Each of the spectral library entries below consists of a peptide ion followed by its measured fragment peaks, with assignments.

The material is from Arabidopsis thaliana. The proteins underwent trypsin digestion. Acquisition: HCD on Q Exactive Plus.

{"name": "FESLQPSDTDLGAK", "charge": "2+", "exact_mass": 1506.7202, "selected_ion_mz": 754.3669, "moz": [101.071,102.055,110.072,120.081,129.102,136.076,147.113,167.119,169.097,172.072,173.128,175.119,186.091,198.088,199.071,201.123,212.103,217.082,218.150,227.103,242.150,246.124,247.108,249.124,264.133,270.145,274.119,275.102,275.172,277.118,277.148,279.134,284.161,287.099,292.129,300.119,312.155,342.129,346.140,350.170,360.191,364.150,387.202,388.189,388.254,405.214,425.169,426.171,431.229,458.241,459.223,507.247,514.209,516.196,554.265,604.331,608.407,719.357,735.482,736.369,763.477,851.363,903.441,1014.468], "RelativeIntensity": [0.261,0.137,0.121,1.000,0.723,0.639,0.139,0.096,0.108,0.129,0.546,0.223,0.090,0.086,0.118,0.470,0.159,0.123,0.100,0.193,0.124,0.112,0.133,0.404,0.264,0.129,0.208,0.085,0.203,0.412,0.084,0.684,0.112,0.334,0.481,0.079,0.100,0.149,0.448,0.100,0.094,0.392,0.275,0.324,0.309,0.588,0.253,0.265,0.090,0.357,0.090,0.083,0.084,0.219,0.109,0.103,0.085,0.079,0.082,0.093,0.094,0.083,0.758,0.169], "ion": ["imm. Q","imm. E","","imm. F","y1-18","","y1","","","","","","","","","y2-17","","","y2","","internal LGA","","","a2","","","","","y3","b2","","","","","","internal PSD","","","b3-18","","","b3","","","y4","","","","","","b4-18","y10-18^2+","","internal PSDTD","","y6","","y7","","","","","y9","y10-17"]}
Match confidence: 99%

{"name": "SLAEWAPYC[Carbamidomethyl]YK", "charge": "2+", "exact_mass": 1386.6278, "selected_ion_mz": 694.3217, "moz": [102.055,120.081,128.107,129.102,130.065,130.086,133.043,136.076,141.102,147.113,155.081,159.092,169.097,173.093,173.128,185.128,187.087,201.087,201.123,227.138,230.129,233.128,254.150,258.126,261.123,270.123,272.160,278.151,288.137,296.106,298.118,310.176,316.129,324.101,330.144,332.162,338.179,365.665,369.156,373.210,383.193,387.166,393.158,401.198,421.153,452.196,453.180,458.201,464.195,465.213,470.206,492.191,493.205,556.221,584.216,627.259,633.269,712.310,730.322,783.349,801.359,987.439,1116.481,1187.521], "RelativeIntensity": [0.036,0.022,0.038,0.077,0.075,0.041,0.042,0.103,0.022,0.067,0.025,0.287,0.037,0.075,1.000,0.032,0.025,0.188,0.633,0.033,0.034,0.119,0.051,0.038,0.135,0.022,0.221,0.031,0.024,0.094,0.046,0.088,0.032,0.091,0.057,0.026,0.021,0.040,0.022,0.028,0.024,0.080,0.059,0.034,0.344,0.023,0.022,0.033,0.021,0.025,0.332,0.044,0.059,0.038,0.055,0.026,0.103,0.025,0.609,0.023,0.217,0.069,0.024,0.024], "ion": ["imm. E","","","y1-18","","y1-17","imm. C(cam)","imm. Y","internal AP-28","y1","","imm. W","internal AP","internal AE-28","a2","internal LA","","internal AE","b2","","internal WA-28","internal PY-28","b3-18","internal WA","internal PY","","b3","","","internal YC[Carbamidomethyl]-28","internal EW-18","y2","internal EW","internal YC[Carbamidomethyl]","","internal APY","","y5^2+","internal AEW-18","","b4-18","internal AEW","","","internal PYC[Carbamidomethyl]","y3-18","y3-17","internal AEWA","","","y3","internal APYC[Carbamidomethyl]","","","internal PYC[Carbamidomethyl]Y","","y4","","y5","","y6","y7","y8","y9"]}
Match confidence: 99%

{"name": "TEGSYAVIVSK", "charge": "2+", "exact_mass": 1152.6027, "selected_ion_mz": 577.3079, "moz": [101.071,102.055,110.071,120.081,129.102,130.065,130.086,136.075,140.070,141.066,143.118,147.113,157.133,159.076,159.091,167.056,168.065,171.113,173.128,175.118,185.093,185.128,185.164,187.144,199.180,200.140,201.123,203.102,205.097,209.140,213.160,215.139,216.137,228.134,229.118,231.097,234.145,239.094,255.076,273.086,279.133,284.102,285.010,299.062,308.124,318.182,333.213,355.069,379.162,388.216,446.296,460.217,478.229,485.280,512.667,545.365,560.228,573.301,616.402,646.351,760.380,874.460,923.518,938.465], "RelativeIntensity": [0.284,0.151,0.176,0.230,0.288,0.066,0.111,0.492,0.274,0.068,0.075,0.179,0.070,0.089,0.281,0.067,0.176,0.070,0.100,0.230,0.148,0.107,0.098,1.000,0.063,0.062,0.190,0.781,0.079,0.103,0.081,0.291,0.070,0.093,0.100,0.320,0.206,0.107,0.091,0.166,0.149,0.065,0.138,0.081,0.065,0.067,0.204,0.212,0.139,0.066,0.150,0.080,0.177,0.065,0.074,0.085,0.216,0.067,0.077,0.068,0.061,0.145,0.063,0.064], "ion": ["","imm. E","","","y1-18","","y1-17","imm. Y","","","","y1","","","","","","","","","","","","","","","","a2","","","","","y2-18","","","b2","y2","","","","","","","","internal GSY","","y3","","internal GSYA","","y4","","","","","y5","","","y6","","","","y9",""]}
Match confidence: 99%